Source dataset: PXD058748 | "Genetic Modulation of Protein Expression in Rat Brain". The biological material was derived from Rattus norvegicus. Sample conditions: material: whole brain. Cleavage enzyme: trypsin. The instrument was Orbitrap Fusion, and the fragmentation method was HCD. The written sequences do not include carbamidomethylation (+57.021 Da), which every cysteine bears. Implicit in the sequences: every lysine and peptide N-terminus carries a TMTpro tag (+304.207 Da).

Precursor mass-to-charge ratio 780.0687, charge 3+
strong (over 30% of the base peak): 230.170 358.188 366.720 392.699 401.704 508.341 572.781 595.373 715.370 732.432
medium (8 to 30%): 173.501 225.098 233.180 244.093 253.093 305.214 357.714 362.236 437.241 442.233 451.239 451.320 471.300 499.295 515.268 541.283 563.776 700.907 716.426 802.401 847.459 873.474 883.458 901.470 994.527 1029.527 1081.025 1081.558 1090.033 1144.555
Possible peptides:
  GHTDSVQDISFDHSGK: very strong
Modified residues: only the fixed ones
Theoretical neutral mass: 2337.1846 Da
Mass error: -0.2 ppm
Backbone bonds with an ion: 14 of 15
Source protein: Platelet-activating factor acetylhydrolase IB subunit alpha (Pafah1b1, P63004)
Species: Rattus norvegicus
Observed mass: 2337.184 Da
Ions assigned: y3 at 595.373; b8++ at 572.781; y2 at 508.341; b5++ at 401.704; b5-H2O++ at 392.699; y4 at 732.432; b4++ at 358.188; b4 at 715.370; y4++ at 366.720; b6-H2O++ at 442.233; b8 at 1144.555; b2 at 499.295; y1 at 451.320; b7++ at 515.268; intact tag at 305.214; y5 at 847.459; b1 at 362.236; b5 at 802.401; y7 at 1081.558; internal-HS at 225.098; b6++ at 451.239; b6 at 901.470; internal-QD at 244.093; a2 at 471.300; y4-H2O++ at 357.714; a6 at 873.474; y7++ at 541.283; internal-DH at 253.093; b7 at 1029.527; b8-H2O++ at 563.776; y6 at 994.527; b6-H2O at 883.458